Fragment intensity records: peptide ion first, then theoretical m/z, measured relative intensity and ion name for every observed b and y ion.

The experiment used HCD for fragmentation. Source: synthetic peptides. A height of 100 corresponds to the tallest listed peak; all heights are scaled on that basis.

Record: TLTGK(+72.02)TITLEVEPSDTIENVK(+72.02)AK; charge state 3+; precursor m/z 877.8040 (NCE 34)
147.113 46 y1
215.139 37 b2
218.150 21 y2
316.187 9 b3
316.192 9 y5²⁺
373.208 3 b4
418.266 48 y3
444.755 4 b8²⁺
517.334 16 y4
573.324 18 b5
631.377 31 y5
637.335 36 y11²⁺
674.372 12 b6
760.420 66 y6
787.456 12 b7
873.504 32 y7
888.504 15 b8
974.552 21 y8
1001.588 6 b9
1089.579 24 y9
1130.630 15 b10
1158.613 6 y20²⁺
1176.611 32 y10
1229.699 4 b11
1273.663 100 y11
1402.706 9 y12
1501.774 3 y13
1630.817 2 y14

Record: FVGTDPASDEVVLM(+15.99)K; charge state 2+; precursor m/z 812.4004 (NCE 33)
147.113 21 y1
247.144 84 b2
294.148 29 y2
304.166 23 b3
405.213 5 b4
407.232 33 y3
506.301 33 y4
520.240 16 b5
552.784 35 y10²⁺
605.369 12 y5
688.330 4 b7
734.412 10 y6
849.439 13 y7
936.471 37 y8
1007.508 15 y9
1104.561 100 y10
1219.588 20 y11
1320.635 6 y12
1377.657 27 y13

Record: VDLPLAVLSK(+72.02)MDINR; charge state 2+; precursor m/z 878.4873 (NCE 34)
175.119 12 y1
215.103 12 b2
289.162 9 y2
328.187 6 b3
402.246 24 y3
425.239 9 b4
517.273 11 y4
538.324 2 b5
609.361 9 b6
648.313 16 y5
708.429 6 b7
714.898 5 y12²⁺
848.429 21 y6
935.461 75 y7
1048.546 100 y8
1147.614 63 y9
1218.651 60 y10
1331.735 20 y11
1428.788 42 y12
1541.872 2 y13

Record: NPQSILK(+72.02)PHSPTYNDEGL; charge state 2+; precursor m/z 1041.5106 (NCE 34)
132.102 5 y1
189.123 12 y2
212.103 15 b2
340.162 60 b3
427.194 42 b4
540.278 20 b5
636.341 11 b11²⁺
653.362 25 b6
853.478 20 b7
908.400 36 y8
995.432 27 y9
1132.491 30 y10
1229.543 100 y11
1429.659 18 y12
1542.743 21 y13
1655.828 15 y14
1742.859 14 y15

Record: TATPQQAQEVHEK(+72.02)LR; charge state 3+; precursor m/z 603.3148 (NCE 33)
173.092 85 b2
175.119 27 y1
274.140 21 b3
288.203 8 y2
377.714 31 y5²⁺
427.248 19 y6²⁺
488.319 24 y3
491.769 4 y7²⁺
555.799 7 y8²⁺
591.317 37 y9²⁺
617.362 45 y4
655.347 34 y10²⁺
719.376 22 y11²⁺
754.421 71 y5
767.902 100 y12²⁺
818.426 18 y13²⁺
853.489 29 y6
982.532 38 y7
1110.590 31 y8
1181.627 39 y9
1309.686 34 y10
1437.745 5 y11

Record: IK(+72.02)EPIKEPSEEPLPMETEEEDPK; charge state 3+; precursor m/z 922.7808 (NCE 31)
147.113 82 y1
244.166 100 y2
314.207 79 b2
327.197 6 b5²⁺
359.193 16 y3
424.188 4 y7²⁺
443.250 43 b3
504.292 2 b8²⁺
540.303 4 b4
602.756 52 y10²⁺
617.278 10 y5
653.387 14 b5
676.851 2 b11²⁺
725.377 32 b12²⁺
746.320 1 y6
772.345 7 y13²⁺
781.919 2 b13²⁺
847.368 27 y7
910.524 14 b7
928.909 6 y16²⁺
960.487 3 b16²⁺
976.411 19 y8
1007.577 3 b8
1057.478 7 y18²⁺
1094.609 1 b9
1107.451 11 y9
1204.504 73 y10
1204.575 3 b20²⁺
1223.652 2 b10
1310.615 2 b22²⁺
1317.588 10 y11
1327.125 3 y22²⁺
1352.694 33 b11
1414.641 24 y12
1562.831 13 b13
1856.811 1 y16